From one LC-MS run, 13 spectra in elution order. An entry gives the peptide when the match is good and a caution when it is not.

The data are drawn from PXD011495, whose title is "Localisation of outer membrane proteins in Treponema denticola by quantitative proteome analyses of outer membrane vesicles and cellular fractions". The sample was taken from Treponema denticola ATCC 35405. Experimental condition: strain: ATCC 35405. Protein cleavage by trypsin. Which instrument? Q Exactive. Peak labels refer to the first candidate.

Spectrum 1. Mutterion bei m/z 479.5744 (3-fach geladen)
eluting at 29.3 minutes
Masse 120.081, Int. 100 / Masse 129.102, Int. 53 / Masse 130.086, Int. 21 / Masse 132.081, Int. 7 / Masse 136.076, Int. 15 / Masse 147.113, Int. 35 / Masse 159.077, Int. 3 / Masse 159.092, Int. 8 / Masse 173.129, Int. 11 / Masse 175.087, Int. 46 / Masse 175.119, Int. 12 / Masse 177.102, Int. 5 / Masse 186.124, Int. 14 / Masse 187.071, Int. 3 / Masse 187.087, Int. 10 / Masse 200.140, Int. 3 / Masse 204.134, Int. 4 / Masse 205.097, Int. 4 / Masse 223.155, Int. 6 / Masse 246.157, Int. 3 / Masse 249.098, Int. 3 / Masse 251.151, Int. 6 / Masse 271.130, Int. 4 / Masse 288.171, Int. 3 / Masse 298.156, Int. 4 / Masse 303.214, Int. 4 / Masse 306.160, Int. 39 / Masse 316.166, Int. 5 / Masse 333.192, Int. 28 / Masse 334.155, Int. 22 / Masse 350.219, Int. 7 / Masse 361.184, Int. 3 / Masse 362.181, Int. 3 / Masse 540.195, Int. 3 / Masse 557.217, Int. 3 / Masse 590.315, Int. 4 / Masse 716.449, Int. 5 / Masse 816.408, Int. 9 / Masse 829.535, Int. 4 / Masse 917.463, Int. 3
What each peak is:
120.081,imm F
129.102,y1-H2O
130.086,y1-NH3
147.113,y1
177.102,a2
187.087,b2-H2O
205.097,b2
557.217,internal-PESEN
590.315,y5
816.408,y7
917.463,y8
Suggested sequence: FGEGKTPESENIK selected as M+1
Probability: 0.90

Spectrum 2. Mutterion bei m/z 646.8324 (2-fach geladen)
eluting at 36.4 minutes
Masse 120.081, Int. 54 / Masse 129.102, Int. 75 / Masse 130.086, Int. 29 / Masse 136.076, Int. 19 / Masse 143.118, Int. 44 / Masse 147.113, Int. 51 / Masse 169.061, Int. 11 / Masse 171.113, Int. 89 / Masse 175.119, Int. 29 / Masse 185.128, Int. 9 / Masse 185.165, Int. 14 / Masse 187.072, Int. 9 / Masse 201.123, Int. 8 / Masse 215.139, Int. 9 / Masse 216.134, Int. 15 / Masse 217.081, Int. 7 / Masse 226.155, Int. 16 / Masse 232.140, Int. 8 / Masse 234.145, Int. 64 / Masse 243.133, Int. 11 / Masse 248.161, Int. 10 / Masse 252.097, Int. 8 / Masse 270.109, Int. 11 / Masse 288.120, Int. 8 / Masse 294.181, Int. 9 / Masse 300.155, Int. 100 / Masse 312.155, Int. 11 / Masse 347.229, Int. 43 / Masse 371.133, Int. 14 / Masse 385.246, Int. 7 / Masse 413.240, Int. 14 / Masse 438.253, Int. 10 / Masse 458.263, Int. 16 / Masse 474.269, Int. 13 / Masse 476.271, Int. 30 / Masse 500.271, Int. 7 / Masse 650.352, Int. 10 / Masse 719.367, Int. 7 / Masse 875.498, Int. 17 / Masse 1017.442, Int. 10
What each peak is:
120.081,imm F
129.102,y1-H2O
130.086,y1-NH3
147.113,y1
169.061,b2-H2O
187.072,b2
270.109,b3-H2O
288.120,b3
294.181,y2
438.253,y7 2+
650.352,y5
875.498,y7
Suggested sequence: EGTEPKLENFK selected as M+1
Probability: 0.99

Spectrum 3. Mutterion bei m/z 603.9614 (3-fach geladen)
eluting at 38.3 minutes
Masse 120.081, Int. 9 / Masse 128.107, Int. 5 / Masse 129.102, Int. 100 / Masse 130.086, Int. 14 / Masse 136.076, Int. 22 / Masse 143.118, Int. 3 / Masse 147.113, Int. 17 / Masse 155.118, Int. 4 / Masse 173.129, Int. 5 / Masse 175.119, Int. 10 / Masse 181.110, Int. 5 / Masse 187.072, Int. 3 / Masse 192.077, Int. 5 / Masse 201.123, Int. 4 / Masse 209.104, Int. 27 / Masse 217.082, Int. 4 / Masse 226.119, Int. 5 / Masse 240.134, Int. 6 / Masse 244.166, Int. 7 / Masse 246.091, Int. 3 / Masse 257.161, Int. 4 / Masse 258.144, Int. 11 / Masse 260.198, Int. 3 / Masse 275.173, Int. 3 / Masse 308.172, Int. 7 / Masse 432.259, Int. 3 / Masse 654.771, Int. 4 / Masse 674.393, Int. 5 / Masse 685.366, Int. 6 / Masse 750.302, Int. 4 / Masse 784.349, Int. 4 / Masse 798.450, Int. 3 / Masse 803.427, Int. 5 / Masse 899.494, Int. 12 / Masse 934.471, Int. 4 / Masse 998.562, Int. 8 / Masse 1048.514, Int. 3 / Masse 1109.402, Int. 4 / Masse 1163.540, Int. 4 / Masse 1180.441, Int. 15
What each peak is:
120.081,imm F
129.102,y1-H2O
130.086,y1-NH3
147.113,y1
257.161,y2-H2O
258.144,y2-NH3
275.173,y2
784.349,y13 2+
Suggested sequence: LKADEDDRFDTDLQK selected as M+1
Probability: 0.60

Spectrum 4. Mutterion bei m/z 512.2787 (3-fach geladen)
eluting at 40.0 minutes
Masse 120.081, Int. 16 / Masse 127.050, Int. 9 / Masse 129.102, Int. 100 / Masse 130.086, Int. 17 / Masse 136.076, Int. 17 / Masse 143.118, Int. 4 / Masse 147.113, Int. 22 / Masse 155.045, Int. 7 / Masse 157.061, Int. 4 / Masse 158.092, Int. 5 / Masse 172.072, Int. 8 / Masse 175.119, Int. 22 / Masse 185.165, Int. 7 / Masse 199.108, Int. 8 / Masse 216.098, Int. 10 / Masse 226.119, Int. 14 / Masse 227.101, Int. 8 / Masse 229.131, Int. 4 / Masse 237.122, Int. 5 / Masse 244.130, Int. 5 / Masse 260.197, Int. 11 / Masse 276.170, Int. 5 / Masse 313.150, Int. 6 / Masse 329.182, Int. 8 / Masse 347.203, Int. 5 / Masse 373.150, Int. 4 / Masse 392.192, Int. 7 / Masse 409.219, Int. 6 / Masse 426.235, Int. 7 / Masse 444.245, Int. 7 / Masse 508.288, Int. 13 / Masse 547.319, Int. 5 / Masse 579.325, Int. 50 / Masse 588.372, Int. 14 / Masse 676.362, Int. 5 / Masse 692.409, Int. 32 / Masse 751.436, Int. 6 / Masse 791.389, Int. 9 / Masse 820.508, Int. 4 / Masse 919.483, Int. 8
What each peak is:
120.081,imm F
158.092,y1-NH3
175.119,y1
347.203,y3
547.319,y5
676.362,y6
791.389,y7
919.483,y8
Suggested sequence: LPEFKKDESLATR selected as M+1
Probability: 0.90

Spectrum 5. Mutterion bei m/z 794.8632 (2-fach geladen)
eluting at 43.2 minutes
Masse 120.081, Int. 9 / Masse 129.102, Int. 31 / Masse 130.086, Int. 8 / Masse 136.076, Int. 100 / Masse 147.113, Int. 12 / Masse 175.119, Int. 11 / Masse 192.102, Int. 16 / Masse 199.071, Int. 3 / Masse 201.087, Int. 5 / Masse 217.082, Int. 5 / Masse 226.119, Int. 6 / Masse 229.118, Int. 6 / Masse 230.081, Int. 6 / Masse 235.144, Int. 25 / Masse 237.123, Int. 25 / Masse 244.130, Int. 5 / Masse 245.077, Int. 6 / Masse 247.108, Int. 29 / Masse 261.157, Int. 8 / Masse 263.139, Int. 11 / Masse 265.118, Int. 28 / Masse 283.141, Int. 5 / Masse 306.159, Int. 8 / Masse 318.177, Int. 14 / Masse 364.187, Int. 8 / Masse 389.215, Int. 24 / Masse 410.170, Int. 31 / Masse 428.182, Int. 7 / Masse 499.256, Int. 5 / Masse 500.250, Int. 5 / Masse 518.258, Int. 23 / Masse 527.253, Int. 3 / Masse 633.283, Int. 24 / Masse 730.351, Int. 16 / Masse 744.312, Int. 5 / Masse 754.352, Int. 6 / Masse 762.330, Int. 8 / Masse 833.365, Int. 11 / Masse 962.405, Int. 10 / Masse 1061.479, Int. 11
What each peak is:
129.102,y1-H2O
130.086,y1-NH3
136.076,imm Y
147.113,y1
201.087,internal-EA
217.082,internal-ED-CO
229.118,internal-VE
235.144,internal-YV-CO
237.123,a2
244.130,y2-NH3
245.077,internal-ED
247.108,b2-H2O
261.157,y2
263.139,internal-YV
265.118,b2
318.177,y3
364.187,internal-TYV
389.215,y4
410.170,b3-H2O
428.182,b3
499.256,a4
500.250,y5-H2O
518.258,y5
527.253,b4
633.283,y6
744.312,y7-H2O
762.330,y7
833.365,y8
962.405,y9
1061.479,y10
Suggested sequence: YTYVVEAEDEAGNK selected as M+1
Probability: 0.99

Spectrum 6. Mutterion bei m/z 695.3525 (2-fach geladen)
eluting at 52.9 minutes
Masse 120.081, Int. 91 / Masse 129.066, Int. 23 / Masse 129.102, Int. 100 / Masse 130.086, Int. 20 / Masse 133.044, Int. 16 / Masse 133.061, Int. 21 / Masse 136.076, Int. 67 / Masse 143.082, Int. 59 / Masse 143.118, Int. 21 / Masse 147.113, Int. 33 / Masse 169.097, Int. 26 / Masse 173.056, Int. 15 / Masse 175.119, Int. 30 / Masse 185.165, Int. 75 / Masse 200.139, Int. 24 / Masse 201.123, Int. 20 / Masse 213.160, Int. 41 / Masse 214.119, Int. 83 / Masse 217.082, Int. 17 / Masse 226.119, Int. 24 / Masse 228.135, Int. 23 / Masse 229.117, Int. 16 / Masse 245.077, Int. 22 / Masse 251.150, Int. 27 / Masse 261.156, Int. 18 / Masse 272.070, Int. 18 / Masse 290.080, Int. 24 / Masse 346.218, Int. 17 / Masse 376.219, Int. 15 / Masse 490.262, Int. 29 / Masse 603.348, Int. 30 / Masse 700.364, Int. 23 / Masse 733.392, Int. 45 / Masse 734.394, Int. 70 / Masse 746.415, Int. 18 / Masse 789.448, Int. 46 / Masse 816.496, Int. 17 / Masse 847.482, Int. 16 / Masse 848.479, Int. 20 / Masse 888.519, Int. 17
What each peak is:
175.119,y1
217.082,a2
245.077,b2
816.496,y7
Suggested sequence: DEAQETVLQTVR selected as M+1
Probability: 0.25
Runners-up: AGGESIRVTEENK 0.10

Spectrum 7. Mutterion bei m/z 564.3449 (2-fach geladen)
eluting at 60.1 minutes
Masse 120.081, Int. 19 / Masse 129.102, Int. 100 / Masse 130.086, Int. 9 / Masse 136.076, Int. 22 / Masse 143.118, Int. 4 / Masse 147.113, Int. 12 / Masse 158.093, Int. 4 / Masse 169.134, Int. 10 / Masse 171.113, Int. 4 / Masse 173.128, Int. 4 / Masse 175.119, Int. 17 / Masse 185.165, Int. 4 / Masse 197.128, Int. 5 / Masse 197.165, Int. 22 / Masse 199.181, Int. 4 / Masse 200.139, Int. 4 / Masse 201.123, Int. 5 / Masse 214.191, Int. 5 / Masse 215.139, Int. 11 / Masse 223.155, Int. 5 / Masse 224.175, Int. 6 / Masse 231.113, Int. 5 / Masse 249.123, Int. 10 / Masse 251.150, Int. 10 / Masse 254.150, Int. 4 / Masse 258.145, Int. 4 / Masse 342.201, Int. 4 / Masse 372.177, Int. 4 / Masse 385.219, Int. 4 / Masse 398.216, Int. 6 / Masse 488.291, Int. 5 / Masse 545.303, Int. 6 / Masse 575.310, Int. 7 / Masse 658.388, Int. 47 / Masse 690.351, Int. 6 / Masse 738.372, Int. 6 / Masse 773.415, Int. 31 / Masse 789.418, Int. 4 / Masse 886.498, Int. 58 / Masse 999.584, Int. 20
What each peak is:
158.093,y1-NH3
175.119,y1
214.191,a2
224.175,b2-H2O
342.201,internal-IID
372.177,internal-DLE(+14.02)
385.219,y3-NH3
545.303,y4
658.388,y5
773.415,y6
886.498,y7
999.584,y8
Suggested sequence: KIIDLE(+14.02)NIR
Probability: 0.90

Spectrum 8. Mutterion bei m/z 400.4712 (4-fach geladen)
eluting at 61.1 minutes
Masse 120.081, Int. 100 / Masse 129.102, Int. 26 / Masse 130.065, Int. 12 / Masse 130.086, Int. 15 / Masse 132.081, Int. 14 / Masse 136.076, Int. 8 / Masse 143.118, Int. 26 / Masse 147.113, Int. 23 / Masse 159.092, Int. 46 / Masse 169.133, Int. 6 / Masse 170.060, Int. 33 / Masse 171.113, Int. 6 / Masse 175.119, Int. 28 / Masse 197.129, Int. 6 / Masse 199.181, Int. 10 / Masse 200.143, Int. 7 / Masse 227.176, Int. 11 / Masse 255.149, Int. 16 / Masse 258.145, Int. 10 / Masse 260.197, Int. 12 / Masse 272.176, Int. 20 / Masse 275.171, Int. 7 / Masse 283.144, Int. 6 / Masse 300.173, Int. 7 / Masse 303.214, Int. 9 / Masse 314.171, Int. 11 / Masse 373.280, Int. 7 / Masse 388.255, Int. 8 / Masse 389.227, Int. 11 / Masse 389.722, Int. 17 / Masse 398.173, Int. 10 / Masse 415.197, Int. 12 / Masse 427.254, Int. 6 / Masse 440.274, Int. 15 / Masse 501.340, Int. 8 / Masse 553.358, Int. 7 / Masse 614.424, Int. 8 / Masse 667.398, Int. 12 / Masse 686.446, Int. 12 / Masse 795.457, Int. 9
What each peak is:
120.081,imm F
143.118,internal-GI-CO
159.092,imm W
171.113,internal-GI
175.119,y1
272.176,a2
300.173,b2
303.214,y2
389.722,y6-NH3 2+
415.197,b3
440.274,y3
553.358,y4
667.398,y5
795.457,y6
Suggested sequence: WLDAFGIQNIHKR selected as M+1
Probability: 0.99

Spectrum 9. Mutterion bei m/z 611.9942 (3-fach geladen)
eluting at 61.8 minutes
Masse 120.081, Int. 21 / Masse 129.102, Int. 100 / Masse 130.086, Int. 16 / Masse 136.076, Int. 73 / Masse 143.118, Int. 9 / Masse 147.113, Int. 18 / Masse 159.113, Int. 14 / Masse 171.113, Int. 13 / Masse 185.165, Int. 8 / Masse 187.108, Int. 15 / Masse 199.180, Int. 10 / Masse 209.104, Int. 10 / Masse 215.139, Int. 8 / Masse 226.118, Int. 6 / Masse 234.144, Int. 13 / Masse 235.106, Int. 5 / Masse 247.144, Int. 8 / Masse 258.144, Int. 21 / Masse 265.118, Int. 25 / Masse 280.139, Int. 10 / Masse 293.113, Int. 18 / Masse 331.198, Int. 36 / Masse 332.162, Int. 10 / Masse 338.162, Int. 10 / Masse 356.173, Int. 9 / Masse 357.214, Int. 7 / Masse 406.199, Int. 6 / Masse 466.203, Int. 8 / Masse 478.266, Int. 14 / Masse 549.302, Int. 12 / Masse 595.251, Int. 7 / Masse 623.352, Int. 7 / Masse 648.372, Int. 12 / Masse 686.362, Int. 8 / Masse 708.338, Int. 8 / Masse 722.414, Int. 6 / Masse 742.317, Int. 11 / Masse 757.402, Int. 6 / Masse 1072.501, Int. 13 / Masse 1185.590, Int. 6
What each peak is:
120.081,imm F
129.102,y1-H2O
130.086,y1-NH3
136.076,imm Y
147.113,y1
234.144,y2
258.144,internal-SVA
280.139,internal-AAH
331.198,y3
332.162,internal-FPS
356.173,internal-HAF
357.214,internal-SVAV
478.266,b4
549.302,b5
648.372,b6
686.362,y6
757.402,y7
1072.501,y10
1185.590,y11
Suggested sequence: KYSVAVIEDAAHAFPSK selected as M+1
Probability: 0.90

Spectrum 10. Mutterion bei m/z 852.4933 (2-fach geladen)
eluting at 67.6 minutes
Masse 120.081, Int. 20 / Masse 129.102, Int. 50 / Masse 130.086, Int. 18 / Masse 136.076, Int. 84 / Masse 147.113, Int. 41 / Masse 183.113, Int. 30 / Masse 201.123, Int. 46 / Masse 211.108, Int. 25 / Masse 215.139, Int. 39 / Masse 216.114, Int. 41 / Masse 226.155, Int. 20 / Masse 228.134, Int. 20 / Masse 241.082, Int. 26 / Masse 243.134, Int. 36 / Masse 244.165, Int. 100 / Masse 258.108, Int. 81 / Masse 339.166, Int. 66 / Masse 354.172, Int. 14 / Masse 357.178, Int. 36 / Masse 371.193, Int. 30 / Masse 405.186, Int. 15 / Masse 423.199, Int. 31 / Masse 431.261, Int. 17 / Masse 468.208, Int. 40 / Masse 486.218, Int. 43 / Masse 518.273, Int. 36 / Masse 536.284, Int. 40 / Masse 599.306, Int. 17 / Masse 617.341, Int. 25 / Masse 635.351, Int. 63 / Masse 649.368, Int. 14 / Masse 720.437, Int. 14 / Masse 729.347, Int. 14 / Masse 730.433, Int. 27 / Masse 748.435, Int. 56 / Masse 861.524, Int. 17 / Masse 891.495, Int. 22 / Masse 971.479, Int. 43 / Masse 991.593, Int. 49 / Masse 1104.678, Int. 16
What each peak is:
129.102,y1-H2O
130.086,y1-NH3
147.113,y1
201.123,a2
211.108,b2-H2O
226.155,y2-H2O
244.165,y2
339.166,b3-H2O
357.178,b3
371.193,internal-QEL
423.199,internal-PSHT
468.208,b4-H2O
486.218,b4
536.284,internal-PSHTI
599.306,b5
635.351,internal-PSHTIV
991.593,y9
1104.678,y10
Suggested sequence: EVQELLPSHTIVLPK selected as M+1
Probability: 0.90

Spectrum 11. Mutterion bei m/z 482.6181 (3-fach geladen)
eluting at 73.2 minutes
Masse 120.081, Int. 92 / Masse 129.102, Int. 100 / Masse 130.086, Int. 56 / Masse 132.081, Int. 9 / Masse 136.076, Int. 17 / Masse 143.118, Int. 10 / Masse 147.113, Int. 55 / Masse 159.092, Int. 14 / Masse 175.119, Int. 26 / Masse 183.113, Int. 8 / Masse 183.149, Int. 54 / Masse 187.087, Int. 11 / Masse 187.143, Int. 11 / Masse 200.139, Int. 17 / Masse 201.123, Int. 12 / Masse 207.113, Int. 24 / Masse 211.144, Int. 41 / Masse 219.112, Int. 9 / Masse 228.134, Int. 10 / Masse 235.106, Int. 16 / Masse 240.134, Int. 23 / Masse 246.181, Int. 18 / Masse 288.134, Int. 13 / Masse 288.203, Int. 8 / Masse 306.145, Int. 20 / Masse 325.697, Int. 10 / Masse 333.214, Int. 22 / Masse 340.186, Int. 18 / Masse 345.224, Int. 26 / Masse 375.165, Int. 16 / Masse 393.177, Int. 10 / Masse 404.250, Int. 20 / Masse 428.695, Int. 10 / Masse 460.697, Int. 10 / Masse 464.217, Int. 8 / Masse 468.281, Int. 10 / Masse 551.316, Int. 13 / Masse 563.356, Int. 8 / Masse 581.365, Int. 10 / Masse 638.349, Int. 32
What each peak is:
120.081,imm F
129.102,y1-H2O
130.086,y1-NH3
147.113,y1
183.113,internal-IS-H2O
183.149,a2
200.139,internal-LN-CO
201.123,internal-IS
207.113,internal-SF-CO
211.144,b2
219.112,internal-FA
228.134,internal-LN
235.106,internal-SF
246.181,y2
288.134,internal-SFA-H2O
306.145,internal-SFA
333.214,y3
340.186,b3
393.177,internal-SFAS
404.250,y4
468.281,b4
551.316,y5
563.356,b5-H2O
581.365,b5
638.349,y6
Suggested sequence: (+26.02)-LAEKLNISFASVK
Probability: 0.90

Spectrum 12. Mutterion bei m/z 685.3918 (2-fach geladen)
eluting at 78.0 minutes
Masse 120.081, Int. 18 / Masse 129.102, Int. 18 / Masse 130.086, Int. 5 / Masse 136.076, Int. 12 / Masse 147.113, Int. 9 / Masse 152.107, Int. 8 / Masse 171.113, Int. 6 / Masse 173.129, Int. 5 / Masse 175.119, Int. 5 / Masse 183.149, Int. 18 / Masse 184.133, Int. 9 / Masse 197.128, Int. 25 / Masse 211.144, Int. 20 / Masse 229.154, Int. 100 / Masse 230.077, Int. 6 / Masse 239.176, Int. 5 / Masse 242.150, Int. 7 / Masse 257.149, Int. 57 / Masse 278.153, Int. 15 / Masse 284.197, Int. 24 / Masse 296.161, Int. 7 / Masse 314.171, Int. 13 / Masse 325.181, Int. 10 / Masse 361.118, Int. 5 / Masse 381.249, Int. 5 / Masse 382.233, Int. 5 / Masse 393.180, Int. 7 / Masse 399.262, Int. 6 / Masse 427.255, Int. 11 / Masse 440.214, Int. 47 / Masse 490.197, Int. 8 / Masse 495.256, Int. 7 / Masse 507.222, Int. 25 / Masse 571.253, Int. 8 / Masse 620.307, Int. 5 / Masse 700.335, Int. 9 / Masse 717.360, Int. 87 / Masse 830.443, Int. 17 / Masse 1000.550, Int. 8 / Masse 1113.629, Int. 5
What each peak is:
129.102,y1-H2O
130.086,y1-NH3
147.113,y1
171.113,internal-LG
183.149,internal-IP-CO
211.144,internal-IP
229.154,a2
230.077,internal-ND
257.149,b2
278.153,y2
284.197,internal-LGI
296.161,internal-E(+14.02)LG-H2O
314.171,internal-E(+14.02)LG
361.118,internal-NDM
381.249,internal-GIIP
393.180,y3
399.262,a4
427.255,b4
440.214,internal-PIND
490.197,y4-NH3
507.222,y4
571.253,internal-PINDM
620.307,y5
700.335,y6-NH3
717.360,y6
830.443,y7
1000.550,y9
1113.629,y10
Suggested sequence: LE(+14.02)LGIIPINDMK
Probability: 0.90

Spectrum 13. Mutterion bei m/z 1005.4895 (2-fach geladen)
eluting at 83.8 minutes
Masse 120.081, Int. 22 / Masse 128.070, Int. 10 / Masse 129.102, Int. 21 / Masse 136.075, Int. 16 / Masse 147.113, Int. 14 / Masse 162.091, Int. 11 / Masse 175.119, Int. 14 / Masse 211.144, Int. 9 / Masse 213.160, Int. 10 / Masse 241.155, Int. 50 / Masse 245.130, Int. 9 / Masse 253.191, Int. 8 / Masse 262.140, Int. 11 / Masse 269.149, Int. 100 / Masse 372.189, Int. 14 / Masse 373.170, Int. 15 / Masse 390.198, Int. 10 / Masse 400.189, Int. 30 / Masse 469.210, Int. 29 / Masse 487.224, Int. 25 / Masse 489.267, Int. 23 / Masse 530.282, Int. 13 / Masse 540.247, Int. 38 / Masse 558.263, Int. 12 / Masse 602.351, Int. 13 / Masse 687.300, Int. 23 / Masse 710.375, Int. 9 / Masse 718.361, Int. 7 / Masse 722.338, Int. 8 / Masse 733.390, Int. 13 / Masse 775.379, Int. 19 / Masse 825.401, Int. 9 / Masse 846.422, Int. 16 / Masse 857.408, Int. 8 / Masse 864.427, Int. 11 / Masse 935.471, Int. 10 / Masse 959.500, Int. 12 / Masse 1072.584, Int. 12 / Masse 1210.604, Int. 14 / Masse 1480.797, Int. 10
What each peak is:
120.081,imm F
129.102,y1-H2O
147.113,y1
213.160,internal-LV
241.155,a2
245.130,internal-ML
262.140,y2
269.149,b2
372.189,y3-H2O
373.170,y3-NH3
390.198,y3
400.189,b3
469.210,b4-H2O
487.224,b4
489.267,y4
540.247,b5-H2O
558.263,b5
602.351,y5
687.300,b6
733.390,y6
846.422,y7-H2O
857.408,b8
864.427,y7
935.471,y8
1210.604,y11
Suggested sequence: (+26.02)-IEMSAELGFAAMMLVQDK
Probability: 0.90